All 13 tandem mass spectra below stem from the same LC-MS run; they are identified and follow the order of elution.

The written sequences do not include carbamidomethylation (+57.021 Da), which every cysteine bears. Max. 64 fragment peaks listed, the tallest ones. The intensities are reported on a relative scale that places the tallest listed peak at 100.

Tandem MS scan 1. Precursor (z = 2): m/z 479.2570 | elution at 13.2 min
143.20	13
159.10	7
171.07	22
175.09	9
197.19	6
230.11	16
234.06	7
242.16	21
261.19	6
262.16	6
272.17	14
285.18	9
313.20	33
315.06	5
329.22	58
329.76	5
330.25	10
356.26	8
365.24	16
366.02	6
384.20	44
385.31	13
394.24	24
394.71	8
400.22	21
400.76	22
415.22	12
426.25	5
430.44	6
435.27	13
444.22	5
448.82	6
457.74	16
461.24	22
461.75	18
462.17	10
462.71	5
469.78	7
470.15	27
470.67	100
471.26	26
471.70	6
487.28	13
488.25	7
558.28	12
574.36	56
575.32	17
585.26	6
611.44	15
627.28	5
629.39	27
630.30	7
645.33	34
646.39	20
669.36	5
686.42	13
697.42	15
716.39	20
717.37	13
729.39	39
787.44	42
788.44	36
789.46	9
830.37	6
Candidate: AVAAASSAGPR (confidence 99%)
Bond coverage: 9 of 10
Marked peaks:
143.20,a2
171.07,b2
175.09,y1
242.16,b3
272.17,y2
285.18,a4
313.20,b4
329.22,y3
356.26,a5
384.20,b5
385.31,b5 isotope
394.24,y9²⁺
400.22,y4
470.67,parent-H2O²⁺
487.28,y5
558.28,b7
574.36,y6
575.32,y6 isotope
627.28,y7-H2O
629.39,b8
630.30,b8 isotope
645.33,y7
669.36,b9-NH3
686.42,b9
716.39,y8
787.44,y9

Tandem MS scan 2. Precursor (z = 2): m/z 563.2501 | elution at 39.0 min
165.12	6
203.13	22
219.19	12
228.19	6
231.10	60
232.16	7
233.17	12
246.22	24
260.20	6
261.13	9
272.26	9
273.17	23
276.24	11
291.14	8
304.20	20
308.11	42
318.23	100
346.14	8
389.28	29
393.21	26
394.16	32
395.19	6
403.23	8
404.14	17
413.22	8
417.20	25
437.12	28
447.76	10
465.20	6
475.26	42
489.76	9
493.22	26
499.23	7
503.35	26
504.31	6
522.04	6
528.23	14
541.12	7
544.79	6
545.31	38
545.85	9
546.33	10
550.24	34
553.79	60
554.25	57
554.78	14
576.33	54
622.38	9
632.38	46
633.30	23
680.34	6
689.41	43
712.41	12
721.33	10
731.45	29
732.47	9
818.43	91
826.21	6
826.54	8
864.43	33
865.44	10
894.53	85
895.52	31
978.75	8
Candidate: FCELTGNER (confidence 99%)
Bond coverage: 6 of 8
Marked peaks:
291.14,b2-NH3
304.20,y2
308.11,b2
437.12,b3
475.26,y4
489.76,y8²⁺
550.24,b4
553.79,parent-H2O²⁺
576.33,y5
680.34,a6
689.41,y6
818.43,y7

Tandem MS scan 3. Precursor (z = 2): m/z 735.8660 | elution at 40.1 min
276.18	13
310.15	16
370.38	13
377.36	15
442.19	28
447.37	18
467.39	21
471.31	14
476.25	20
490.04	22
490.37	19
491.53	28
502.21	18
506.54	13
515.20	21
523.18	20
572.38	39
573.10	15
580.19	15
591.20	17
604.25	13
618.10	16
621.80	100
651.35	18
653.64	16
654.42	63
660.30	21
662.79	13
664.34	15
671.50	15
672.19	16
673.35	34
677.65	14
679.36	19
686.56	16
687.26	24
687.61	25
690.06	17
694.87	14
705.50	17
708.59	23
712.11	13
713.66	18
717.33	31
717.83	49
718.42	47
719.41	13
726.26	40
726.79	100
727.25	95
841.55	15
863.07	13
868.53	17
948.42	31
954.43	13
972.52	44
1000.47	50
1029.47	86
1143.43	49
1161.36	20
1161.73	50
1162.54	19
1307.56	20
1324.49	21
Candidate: IDVNGPNTHNVYK (confidence 99%)
Bond coverage: 9 of 12
Marked peaks:
310.15,y2 or b3-H2O
442.19,b4
471.31,a5
515.20,y9²⁺
523.18,y4
572.38,y10²⁺
621.80,y11²⁺
660.30,y5
679.36,y12²⁺
726.79,parent-H2O²⁺
948.42,b9
954.43,y8-H2O
972.52,y8
1029.47,y9
1143.43,y10
1161.73,b11
1162.54,b11 isotope
1307.56,b12-NH3
1324.49,b12

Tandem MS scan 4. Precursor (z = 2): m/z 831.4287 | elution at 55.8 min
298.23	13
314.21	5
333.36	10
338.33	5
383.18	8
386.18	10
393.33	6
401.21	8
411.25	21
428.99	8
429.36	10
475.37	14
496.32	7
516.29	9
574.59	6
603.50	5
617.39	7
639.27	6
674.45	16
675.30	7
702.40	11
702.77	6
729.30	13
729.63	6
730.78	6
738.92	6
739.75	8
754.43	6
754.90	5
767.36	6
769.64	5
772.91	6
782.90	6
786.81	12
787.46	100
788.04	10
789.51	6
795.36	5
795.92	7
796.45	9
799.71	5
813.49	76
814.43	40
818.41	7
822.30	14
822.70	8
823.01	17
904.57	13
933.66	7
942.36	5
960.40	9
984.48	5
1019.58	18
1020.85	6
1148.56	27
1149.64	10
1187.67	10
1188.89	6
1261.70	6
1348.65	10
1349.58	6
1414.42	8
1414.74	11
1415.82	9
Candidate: ALESLEDSDKVGAVTK (confidence 99%)
Bond coverage: 9 of 15
Marked peaks:
314.21,b3
383.18,b4-H2O
401.21,b4
475.37,y5
496.32,b5-H2O
702.40,y7
795.92,y15²⁺
822.30,parent-H2O²⁺
904.57,y9
942.36,b9-H2O
960.40,b9
1019.58,y10
1148.56,y11
1149.64,y11 isotope
1187.67,b11
1261.70,y12
1348.65,y13
1349.58,y13 isotope
1414.74,b14
1415.82,b14 isotope

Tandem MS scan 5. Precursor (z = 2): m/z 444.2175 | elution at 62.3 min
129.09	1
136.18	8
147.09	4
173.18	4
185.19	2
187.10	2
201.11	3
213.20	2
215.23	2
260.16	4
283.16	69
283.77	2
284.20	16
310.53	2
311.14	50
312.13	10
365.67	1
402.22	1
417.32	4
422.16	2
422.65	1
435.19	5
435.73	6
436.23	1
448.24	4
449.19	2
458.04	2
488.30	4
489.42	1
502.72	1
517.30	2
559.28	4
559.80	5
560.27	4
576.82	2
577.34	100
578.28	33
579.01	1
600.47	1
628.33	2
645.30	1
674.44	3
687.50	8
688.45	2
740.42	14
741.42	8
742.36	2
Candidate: FYEGMLK (confidence 99%)
Bond coverage: 5 of 6
Marked peaks:
136.18,immonium Y
147.09,y1
260.16,y2
283.16,a2
311.14,b2
422.16,b3-H2O
435.19,parent-H2O²⁺
448.24,y4
559.28,y5-H2O
577.34,y5
578.28,y5 isotope
740.42,y6

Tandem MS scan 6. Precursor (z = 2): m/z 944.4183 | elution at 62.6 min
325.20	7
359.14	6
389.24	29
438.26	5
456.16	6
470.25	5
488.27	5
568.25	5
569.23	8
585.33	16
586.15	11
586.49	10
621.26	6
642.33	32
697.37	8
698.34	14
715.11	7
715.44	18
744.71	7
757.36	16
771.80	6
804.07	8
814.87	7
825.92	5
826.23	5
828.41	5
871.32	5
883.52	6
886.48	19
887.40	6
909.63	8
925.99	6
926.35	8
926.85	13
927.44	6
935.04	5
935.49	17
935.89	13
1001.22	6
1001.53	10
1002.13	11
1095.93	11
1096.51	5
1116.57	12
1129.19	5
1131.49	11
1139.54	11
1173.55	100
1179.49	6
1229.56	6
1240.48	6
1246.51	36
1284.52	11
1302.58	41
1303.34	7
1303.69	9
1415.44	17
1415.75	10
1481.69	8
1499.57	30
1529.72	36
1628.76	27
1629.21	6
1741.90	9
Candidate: MQVNLEGDDEDGPVNQK (confidence 99%)
Bond coverage: 14 of 16
Marked peaks:
359.14,b3
389.24,y3
456.16,b4-NH3
470.25,y4-H2O
488.27,y4
569.23,b5-NH3
585.33,y5
642.33,y6
697.37,b6-H2O
698.34,b6-NH3
715.44,b6
757.36,y7
814.87,y15²⁺
886.48,y8
887.40,b8
935.49,parent-H2O²⁺
1001.53,y9
1116.57,y10
1131.49,b10
1173.55,y11
1229.56,b11-NH3
1246.51,b11
1284.52,y12-H2O
1302.58,y12
1415.75,y13
1481.69,b14-H2O
1499.57,b14
1529.72,y14
1628.76,y15
1741.90,b16

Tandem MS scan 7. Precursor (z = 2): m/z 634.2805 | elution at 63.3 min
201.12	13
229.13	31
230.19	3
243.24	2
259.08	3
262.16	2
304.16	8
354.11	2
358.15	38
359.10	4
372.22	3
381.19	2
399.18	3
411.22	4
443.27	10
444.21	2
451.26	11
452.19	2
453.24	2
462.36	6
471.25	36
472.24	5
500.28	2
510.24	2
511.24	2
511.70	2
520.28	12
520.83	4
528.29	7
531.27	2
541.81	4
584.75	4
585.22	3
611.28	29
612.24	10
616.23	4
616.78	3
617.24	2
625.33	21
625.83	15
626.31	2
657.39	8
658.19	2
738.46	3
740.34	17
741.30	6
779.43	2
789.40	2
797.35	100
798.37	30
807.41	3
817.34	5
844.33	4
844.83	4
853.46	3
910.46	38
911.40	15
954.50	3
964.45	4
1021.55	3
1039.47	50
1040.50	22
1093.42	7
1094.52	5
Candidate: VEELGECFER (confidence 99%)
Bond coverage: 9 of 9
Marked peaks:
201.12,a2
229.13,b2
304.16,y2
358.15,b3
359.10,b3 isotope
399.18,y6²⁺
443.27,a4
451.26,y3
452.19,y3 isotope
471.25,b4
472.24,b4 isotope
500.28,a5
510.24,b5-H2O
520.28,y8²⁺
528.29,b5
584.75,y9²⁺
611.28,y4
612.24,y4 isotope
625.33,parent-H2O²⁺
657.39,b6
740.34,y5
741.30,y5 isotope
779.43,y6-H2O
797.35,y6
798.37,y6 isotope
817.34,b7
910.46,y7
911.40,y7 isotope
964.45,b8
1021.55,y8-H2O
1039.47,y8
1040.50,y8 isotope
1093.42,b9
1094.52,b9 isotope

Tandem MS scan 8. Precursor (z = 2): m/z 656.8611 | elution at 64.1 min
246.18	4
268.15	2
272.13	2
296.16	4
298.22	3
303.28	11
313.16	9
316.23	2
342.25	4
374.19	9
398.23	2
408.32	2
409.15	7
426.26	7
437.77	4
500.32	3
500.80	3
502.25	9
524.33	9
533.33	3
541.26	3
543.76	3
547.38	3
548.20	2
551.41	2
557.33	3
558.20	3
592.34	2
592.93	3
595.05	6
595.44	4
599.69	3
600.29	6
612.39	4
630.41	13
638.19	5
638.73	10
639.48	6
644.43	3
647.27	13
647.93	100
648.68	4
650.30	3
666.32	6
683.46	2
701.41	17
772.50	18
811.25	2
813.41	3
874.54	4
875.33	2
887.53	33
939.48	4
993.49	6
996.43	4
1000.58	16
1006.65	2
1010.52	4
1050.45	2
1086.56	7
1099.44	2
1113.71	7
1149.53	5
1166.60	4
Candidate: QALLDAAQQAGVK (confidence 99%)
Bond coverage: 10 of 12
Marked peaks:
246.18,y2
296.16,b3-NH3
303.28,y3
313.16,b3
374.19,y4
398.23,a4
408.32,b4-H2O
426.26,b4
500.80,y10²⁺
502.25,y5
524.33,b5-NH3
541.26,b5
557.33,y11²⁺
595.44,b6-NH3
612.39,b6
630.41,y6
647.93,parent-H2O²⁺
666.32,b7-NH3
683.46,b7
701.41,y7
772.50,y8
887.53,y9
939.48,b9
993.49,b10-NH3
1000.58,y10
1010.52,b10
1113.71,y11
1149.53,b12-NH3

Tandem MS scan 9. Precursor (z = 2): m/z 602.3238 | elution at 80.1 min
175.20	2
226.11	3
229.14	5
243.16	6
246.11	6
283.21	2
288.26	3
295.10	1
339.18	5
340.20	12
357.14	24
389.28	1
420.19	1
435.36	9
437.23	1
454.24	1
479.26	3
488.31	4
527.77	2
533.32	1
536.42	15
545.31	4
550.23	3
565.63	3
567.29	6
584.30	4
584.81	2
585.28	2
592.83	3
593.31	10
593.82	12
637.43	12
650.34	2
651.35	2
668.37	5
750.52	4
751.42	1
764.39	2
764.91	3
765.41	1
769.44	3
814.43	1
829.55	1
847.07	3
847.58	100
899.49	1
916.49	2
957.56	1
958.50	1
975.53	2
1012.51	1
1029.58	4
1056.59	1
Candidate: GGNQPLTTFLR (confidence 99%)
Bond coverage: 9 of 10
Marked peaks:
175.20,y1
229.14,b3
288.26,y2
339.18,b4-H2O
340.20,b4-NH3
357.14,b4
435.36,y3
454.24,b5
488.31,y8²⁺
536.42,y4
545.31,y9²⁺
550.23,b6-NH3
567.29,b6
593.31,parent-H2O²⁺
637.43,y5
651.35,b7-NH3
668.37,b7
750.52,y6
769.44,b8
847.58,y7
916.49,b9
975.53,y8
1029.58,b10

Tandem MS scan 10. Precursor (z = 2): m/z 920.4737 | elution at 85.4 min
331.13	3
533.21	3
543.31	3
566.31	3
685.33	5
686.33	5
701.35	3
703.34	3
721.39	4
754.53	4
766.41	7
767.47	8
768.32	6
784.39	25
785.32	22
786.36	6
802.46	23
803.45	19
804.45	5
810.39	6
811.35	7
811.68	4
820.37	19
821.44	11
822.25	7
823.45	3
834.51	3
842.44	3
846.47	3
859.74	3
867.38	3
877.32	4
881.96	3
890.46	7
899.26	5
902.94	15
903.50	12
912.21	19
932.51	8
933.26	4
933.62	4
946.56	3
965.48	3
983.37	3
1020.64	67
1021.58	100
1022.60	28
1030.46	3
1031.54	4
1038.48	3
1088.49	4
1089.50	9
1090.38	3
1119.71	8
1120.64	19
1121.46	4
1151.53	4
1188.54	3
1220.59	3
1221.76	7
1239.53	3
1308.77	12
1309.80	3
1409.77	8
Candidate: TTTQTSTVPIGYMQALK (confidence 90%)
Bond coverage: 6 of 16
Marked peaks:
331.13,y3
533.21,b5
703.34,b7-H2O
721.39,b7
802.46,b8-H2O
810.39,y7
820.37,b8
821.44,b8 isotope
1020.64,y9
1030.46,b10
1119.71,y10
1220.59,y11

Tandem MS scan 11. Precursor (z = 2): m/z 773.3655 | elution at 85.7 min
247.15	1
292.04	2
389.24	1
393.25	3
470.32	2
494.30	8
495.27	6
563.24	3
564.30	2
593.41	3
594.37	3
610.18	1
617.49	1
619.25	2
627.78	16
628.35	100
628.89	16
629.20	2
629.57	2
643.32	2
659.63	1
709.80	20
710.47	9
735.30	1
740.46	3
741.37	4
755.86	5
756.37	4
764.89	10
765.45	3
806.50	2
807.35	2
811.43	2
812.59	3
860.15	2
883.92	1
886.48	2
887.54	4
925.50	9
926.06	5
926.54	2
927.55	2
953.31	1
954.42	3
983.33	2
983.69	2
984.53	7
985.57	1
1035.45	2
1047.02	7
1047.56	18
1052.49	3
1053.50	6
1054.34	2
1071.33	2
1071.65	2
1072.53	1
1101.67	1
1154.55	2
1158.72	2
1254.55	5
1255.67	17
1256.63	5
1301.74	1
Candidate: GAYPSSGDAFVTFAR (confidence 99%)
Bond coverage: 8 of 14
Marked peaks:
292.04,b3
393.25,y3
494.30,y4
563.24,b6
593.41,y5
627.78,y12²⁺
709.80,y13²⁺
735.30,b8
740.46,y6
925.50,a10
1053.50,y10-NH3
1054.34,y10-NH3 isotope
1254.55,y12

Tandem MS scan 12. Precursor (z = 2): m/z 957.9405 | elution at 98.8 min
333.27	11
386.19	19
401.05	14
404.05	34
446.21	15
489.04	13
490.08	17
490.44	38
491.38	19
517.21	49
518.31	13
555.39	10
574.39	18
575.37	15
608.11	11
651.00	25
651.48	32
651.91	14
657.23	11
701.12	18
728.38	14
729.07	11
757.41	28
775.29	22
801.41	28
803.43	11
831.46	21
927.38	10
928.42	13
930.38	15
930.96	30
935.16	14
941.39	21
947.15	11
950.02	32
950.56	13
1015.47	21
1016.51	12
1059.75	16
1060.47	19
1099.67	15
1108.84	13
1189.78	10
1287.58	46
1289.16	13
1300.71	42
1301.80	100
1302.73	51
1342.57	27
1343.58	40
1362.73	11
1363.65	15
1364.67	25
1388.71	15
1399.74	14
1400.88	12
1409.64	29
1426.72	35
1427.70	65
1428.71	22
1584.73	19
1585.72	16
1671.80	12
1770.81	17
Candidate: [+42.0106]-GDDAQQAEADANIQIWK (confidence 90%)
Bond coverage: 8 of 16
Marked peaks:
333.27,y2
401.05,b4
446.21,y3
574.39,y4
657.23,b6
728.38,b7
801.41,y6
928.42,b9

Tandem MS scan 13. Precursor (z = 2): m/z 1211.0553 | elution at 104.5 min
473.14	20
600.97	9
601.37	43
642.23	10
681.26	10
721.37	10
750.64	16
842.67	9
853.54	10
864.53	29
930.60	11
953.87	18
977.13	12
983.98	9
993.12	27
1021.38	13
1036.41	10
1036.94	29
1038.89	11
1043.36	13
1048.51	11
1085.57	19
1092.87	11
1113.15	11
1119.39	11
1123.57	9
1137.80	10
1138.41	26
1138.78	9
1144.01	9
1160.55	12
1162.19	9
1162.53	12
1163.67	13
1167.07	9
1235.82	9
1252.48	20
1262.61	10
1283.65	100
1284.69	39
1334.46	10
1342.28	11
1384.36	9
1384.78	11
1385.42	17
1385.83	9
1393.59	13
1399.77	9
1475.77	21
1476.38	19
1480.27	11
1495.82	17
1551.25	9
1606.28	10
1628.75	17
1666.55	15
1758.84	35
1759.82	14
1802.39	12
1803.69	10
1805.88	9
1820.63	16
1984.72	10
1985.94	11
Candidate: MSMSPEMDQTPQQDTLPFPLK (confidence 90%)
Bond coverage: 7 of 20
Marked peaks:
601.37,y5
642.23,y11²⁺
930.60,y8
993.12,y17²⁺
1036.41,y18²⁺
1138.41,b10
1283.65,y11
1284.69,y11 isotope
1384.78,y12
1758.84,y15
1759.82,y15 isotope
1803.69,b16-NH3
1820.63,b16

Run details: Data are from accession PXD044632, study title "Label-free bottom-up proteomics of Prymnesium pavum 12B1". The specimen is from Prymnesium parvum. Recorded for this sample: strain: 12B1; material: lyophilized cell pellet; extract: tryptic peptides (urea/SDS lysate). Peptides were produced with trypsin as the protease. Fragment spectra were generated by CID and measured on Orbitrap Fusion. Low-resolution MS/MS; allow 0.5 m/z on fragment masses.